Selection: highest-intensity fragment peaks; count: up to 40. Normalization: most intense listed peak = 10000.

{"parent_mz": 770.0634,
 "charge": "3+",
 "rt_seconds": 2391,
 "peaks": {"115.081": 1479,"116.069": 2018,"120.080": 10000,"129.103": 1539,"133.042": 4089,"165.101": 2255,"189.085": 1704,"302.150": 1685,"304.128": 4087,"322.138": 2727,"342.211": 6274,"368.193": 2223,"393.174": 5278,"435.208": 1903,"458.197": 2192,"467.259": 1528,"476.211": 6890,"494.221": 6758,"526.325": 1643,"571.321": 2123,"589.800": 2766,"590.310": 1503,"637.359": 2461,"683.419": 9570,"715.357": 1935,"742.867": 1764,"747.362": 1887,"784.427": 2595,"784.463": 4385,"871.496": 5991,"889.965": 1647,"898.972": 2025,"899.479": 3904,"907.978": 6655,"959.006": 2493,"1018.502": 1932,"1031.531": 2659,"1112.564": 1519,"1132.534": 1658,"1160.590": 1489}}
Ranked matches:
1) SSFATPGVNVGLFC(cam)STPGVALAR: 0.90
Monoisotopic mass: 2307.1682 Da
Precursor error: +0.1 ppm
Explained intensity: 73%
Source protein: Enoyl-CoA hydratase domain-containing protein 3, mitochondrial (ECHDC3, Q96DC8)
Precursor neutral mass: 2307.168 Da
Stretches of unproven order: S1-F3, P6-V8, N9-L12, P17-R23
Interpreted peaks: 120.080 [Imm-F] | 683.419 [y7] | 476.211 [b5-H2O] | 494.221 [b5] | 907.978 [y18²⁺] | 342.211 [y7²⁺] | 871.496 [y9] | 393.174 [b4] | 784.463 [y8] | 133.042 [Imm-C(cam)] | 304.128 [b3-H2O] | 899.479 [y18-H2O²⁺+i] | 589.800 [y11²⁺] | 322.138 [b3] | 1031.531 [y10] | 368.193 [int. PGVN] | 898.972 [y18-H2O²⁺] | 747.362 [b8] | 189.085 [int. ST] | 467.259 [int. PGVNV] | 1112.564 [b12-H2O] | 1160.590 [y11-H2O]

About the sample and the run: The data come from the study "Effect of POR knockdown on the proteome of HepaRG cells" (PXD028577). Derived from Homo sapiens. Recorded for this sample: strain: HepaRG; material: differentiated HepaRG cells; genotype: vector control. Proteins were cut into peptides with trypsin. Instrument for these spectra: 6550 iFunnel Q-TOF LC/MS.